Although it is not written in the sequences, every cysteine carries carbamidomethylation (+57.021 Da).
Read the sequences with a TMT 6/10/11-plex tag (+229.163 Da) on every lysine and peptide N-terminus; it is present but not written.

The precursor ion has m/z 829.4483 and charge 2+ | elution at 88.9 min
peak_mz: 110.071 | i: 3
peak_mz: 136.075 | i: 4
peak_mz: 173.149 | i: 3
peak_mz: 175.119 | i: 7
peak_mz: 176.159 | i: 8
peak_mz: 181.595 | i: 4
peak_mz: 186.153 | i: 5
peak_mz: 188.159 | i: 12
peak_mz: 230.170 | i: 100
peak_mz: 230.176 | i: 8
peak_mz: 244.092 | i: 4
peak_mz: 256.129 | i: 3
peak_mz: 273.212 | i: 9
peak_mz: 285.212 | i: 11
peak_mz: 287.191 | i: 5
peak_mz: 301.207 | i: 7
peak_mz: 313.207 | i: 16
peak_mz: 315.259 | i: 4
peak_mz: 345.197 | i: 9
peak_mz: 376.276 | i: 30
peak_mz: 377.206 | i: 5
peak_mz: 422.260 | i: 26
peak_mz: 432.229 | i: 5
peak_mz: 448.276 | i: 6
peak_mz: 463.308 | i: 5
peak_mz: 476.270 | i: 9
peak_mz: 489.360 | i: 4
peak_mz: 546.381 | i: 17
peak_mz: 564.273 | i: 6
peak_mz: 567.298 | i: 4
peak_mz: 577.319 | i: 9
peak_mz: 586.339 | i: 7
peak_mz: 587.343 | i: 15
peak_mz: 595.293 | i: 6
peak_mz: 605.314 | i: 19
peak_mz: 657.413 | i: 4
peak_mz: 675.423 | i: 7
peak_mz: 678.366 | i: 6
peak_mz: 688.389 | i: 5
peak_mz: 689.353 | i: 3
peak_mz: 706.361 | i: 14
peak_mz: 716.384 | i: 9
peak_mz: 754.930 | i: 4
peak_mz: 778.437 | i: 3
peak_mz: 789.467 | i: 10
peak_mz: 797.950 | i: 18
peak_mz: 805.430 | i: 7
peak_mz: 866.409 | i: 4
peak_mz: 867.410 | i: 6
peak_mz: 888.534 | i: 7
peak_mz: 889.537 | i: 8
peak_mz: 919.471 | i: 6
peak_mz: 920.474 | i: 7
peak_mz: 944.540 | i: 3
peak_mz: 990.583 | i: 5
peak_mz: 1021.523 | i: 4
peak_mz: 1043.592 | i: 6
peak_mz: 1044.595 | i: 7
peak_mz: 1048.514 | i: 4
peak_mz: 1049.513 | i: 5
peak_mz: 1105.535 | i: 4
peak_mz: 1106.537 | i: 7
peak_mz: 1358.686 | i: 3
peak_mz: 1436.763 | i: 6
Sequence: M(+15.99)YETVNEGLK
Probability: 99%
Other contenders: none
Mods: oxidation on M1 | Formula: C67[13C]8H122N14[15N]2O23S | Theoretical neutral mass: 1656.8799 Da | Intensity explained: 47% | Stretches of unproven order: Y2-T4
Fragment ions: imm(Y) 136.075, cleaved tag 230.170, y1 376.276, b1 377.206, b2-CH4SO 476.270, y2 489.360, y3 546.381, b3-CH4SO 605.314, y4-H2O 657.413, y4 675.423, b4-CH4SO 706.361, y5 789.467, b5-CH4SO 805.430, y6 888.534, y6 13C 889.537, b6-CH4SO 919.471, b6-CH4SO 13C 920.474, b7-CH4SO 1048.514, b7-CH4SO 13C 1049.513, b8-CH4SO 1105.535

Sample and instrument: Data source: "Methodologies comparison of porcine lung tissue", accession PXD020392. Sample source (organism): Sus scrofa domesticus. Digestion of the proteins employed trypsin. Setup: Orbitrap Fusion Lumos, HCD.